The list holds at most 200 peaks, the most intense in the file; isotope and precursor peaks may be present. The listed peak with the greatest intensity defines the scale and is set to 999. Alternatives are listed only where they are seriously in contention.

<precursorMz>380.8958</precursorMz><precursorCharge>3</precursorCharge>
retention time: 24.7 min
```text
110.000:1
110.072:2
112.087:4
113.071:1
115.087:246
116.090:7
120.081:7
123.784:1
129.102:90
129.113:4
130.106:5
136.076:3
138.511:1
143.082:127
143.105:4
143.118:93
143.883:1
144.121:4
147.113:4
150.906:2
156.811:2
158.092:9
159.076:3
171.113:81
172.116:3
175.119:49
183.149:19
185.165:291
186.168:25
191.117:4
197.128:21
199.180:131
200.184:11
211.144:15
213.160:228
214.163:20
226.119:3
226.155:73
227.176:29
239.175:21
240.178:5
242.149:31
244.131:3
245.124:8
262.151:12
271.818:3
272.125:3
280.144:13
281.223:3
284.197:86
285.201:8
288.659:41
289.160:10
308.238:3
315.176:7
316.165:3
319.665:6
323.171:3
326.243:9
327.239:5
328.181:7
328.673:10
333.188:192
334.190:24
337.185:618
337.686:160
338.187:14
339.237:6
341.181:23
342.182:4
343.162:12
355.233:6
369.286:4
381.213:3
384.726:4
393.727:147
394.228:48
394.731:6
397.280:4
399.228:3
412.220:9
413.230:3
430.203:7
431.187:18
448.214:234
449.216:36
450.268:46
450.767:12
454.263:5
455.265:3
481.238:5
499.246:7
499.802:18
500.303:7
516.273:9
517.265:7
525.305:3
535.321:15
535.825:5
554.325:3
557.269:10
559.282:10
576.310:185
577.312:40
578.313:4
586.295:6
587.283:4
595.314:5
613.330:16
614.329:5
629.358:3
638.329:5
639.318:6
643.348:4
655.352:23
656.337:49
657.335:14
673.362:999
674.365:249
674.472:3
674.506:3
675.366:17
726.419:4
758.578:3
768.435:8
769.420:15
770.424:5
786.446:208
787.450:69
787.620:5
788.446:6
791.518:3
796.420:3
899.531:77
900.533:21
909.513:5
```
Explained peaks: 175.119 = y1, 262.151 = y2, 333.188 = y3, 448.214 = y4, 576.310 = y5, 288.659 = y5^2+, 673.362 = y6, 337.185 = y6^2+, 786.446 = y7, 393.727 = y7^2+, 899.531 = y8, 450.268 = y8^2+, 499.802 = y9^2+, 535.321 = y10^2+, 143.082 = b2, 242.149 = b3, 355.233 = b4, 158.092 = y1-NH3, 245.124 = y2-NH3, 315.176 = y3-H2O, 316.165 = y3-NH3, 430.203 = y4-H2O, 431.187 = y4-NH3, 559.282 = y5-NH3, 280.144 = y5-NH3^2+, 655.352 = y6-H2O, 656.337 = y6-NH3, 328.181 = y6-H2O^2+, 328.673 = y6-NH3^2+, 768.435 = y7-H2O, 769.420 = y7-NH3, 384.726 = y7-H2O^2+, 115.087 = a2, 327.239 = a4, 143.118 = AV-CO internal, 159.076 = AS internal, 171.113 = AV internal, 183.149 = LP-CO internal, 185.165 = VI-CO internal, 199.180 = IL-CO internal, 211.144 = LP internal, 213.160 = VI internal, 226.155 = PK internal, 227.176 = IL internal, 244.131 = KD internal, 284.197 = AVI internal, 326.243 = VIL internal, 339.237 = LPK internal, 341.181 = PKD internal, 397.280 = AVIL internal, 412.220 = PKDA internal, 454.263 = LPKD internal, 112.087 = imm R-NH3, 129.113 = imm R, 116.090 = a2 13C, 144.121 = AV-CO internal 13C, 172.116 = AV internal 13C, 186.168 = VI-CO internal 13C, 200.184 = IL-CO internal 13C, 214.163 = VI internal 13C, 285.201 = AVI internal 13C, 289.160 = y5^2+ 13C, 334.190 = y3 13C, 337.686 = y6^2+ 13C, 338.187 = y6^2+ 13C2, 342.182 = PKD internal 13C, 394.228 = y7^2+ 13C, 394.731 = y7^2+ 13C2, 449.216 = y4 13C, 450.767 = y8^2+ 13C, 455.265 = LPKD internal 13C, 500.303 = y9^2+ 13C, 535.825 = y10^2+ 13C, 577.312 = y5 13C, 578.313 = y5 13C2, 657.335 = y6-NH3 13C, 674.365 = y6 13C, 675.366 = y6 13C2, 770.424 = y7-NH3 13C, 787.450 = y7 13C, 788.446 = y7 13C2, 900.533 = y8 13C
Putative peptide: AAVILPKDASR
Estimated confidence: 99%
Not ruled out: none in contention
Molecular formula: C50H89N15O15 | Precursor mass error: -0.6 ppm | Matched intensity: 94% | Cleavages seen: 10 of 10 | Neutral mass: 1139.666 Da | Stretches of unproven order: none

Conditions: How were the ions fragmented? By HCD. The sample consists of synthetic peptides.